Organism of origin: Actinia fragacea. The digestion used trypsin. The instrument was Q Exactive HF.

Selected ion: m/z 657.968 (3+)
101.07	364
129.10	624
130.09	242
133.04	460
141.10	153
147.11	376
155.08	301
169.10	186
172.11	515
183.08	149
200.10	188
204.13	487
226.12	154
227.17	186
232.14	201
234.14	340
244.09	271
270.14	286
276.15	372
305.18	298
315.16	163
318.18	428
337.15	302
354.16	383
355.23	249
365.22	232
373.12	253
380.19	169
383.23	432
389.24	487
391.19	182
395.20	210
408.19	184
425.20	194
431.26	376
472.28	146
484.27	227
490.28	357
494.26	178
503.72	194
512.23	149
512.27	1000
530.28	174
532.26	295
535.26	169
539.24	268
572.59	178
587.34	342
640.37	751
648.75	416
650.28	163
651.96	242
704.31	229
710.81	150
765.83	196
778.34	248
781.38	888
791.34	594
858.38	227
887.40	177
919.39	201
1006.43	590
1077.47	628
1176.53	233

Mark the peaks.
y(10) 1077.47; y(7) 791.34; y(9) 1006.43; a(2) 172.11; a(1) 101.07; b(4)-NH3 337.15; y(4) 532.26; y(10)++ 539.24; b(8)-H2O 778.34; p-H2O+++ 651.96; y(11) 1176.53; y(6) 704.31; y(16)++ 858.38; y(3) 395.20; y(8) 919.39; y(2) 232.14; y(14)-NH3++ 765.83; y(9)++ 503.72; b(2) 200.10; b(5)-NH3 408.19; y(16)+++ 572.59; b(6)-H2O 535.26; b(7)-H2O 650.28; int(AGP) 226.12; b(2)-NH3 183.08

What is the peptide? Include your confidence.
* QAGPAQDQVASQSGDHYGR (prob. 0.99)